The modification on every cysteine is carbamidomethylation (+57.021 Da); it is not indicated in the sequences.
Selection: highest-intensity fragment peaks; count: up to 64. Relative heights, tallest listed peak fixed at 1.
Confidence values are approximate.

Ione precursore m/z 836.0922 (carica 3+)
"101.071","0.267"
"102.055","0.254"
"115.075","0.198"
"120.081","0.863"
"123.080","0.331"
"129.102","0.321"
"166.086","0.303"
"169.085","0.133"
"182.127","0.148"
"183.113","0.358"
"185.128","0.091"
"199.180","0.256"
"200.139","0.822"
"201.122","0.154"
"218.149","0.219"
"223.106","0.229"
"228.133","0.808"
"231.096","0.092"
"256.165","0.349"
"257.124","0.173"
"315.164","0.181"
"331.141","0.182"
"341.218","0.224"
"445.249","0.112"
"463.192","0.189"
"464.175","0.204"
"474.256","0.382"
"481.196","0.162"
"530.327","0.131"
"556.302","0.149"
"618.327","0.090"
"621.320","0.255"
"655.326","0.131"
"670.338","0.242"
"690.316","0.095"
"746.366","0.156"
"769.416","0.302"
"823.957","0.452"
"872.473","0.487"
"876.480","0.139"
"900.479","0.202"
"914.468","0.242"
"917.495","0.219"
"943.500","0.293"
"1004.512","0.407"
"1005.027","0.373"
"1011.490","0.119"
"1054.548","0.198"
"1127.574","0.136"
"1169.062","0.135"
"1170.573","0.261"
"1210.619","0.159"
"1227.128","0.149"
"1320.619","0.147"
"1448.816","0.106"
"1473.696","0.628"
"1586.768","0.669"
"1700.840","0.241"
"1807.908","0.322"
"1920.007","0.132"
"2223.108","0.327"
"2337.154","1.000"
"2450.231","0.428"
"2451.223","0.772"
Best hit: LANSGINVMQVTELQSINISGNGF
Estimated probability: 90%
Mods: none | Chemical formula: C107H176N30O37S | Calculated mass: 2505.2533 Da | Share of listed intensity explained: 22% | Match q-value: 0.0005 | Source protein: Transcription factor Sp1 (Sp1, O89090) | Stretches of unproven order: L1-A2, N3-I6, Q10-V11, T12-I19, S20-N22
Fragment assignments:
166.086 y1
223.106 y2
481.196 y5
185.128 b2
556.302 b6
670.338 b7
769.416 b8
900.479 b9
1127.574 b11
463.192 y5-H2O
464.175 y5-NH3
690.316 y7-H2O
1011.490 b10-NH3
1210.619 b12-H2O
101.071 imm. Q
102.055 imm. E
120.081 imm. F

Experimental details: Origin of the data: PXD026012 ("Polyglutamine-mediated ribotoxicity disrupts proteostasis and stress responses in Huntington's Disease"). The study's record names Homo sapiens and Mus musculus. Experimental condition: method: HCD, Orbitrap MS/MS peak list (MaxQuant). The digest was prepared with trypsin. The software merged each recognised isotope cluster into one peak at charge 1.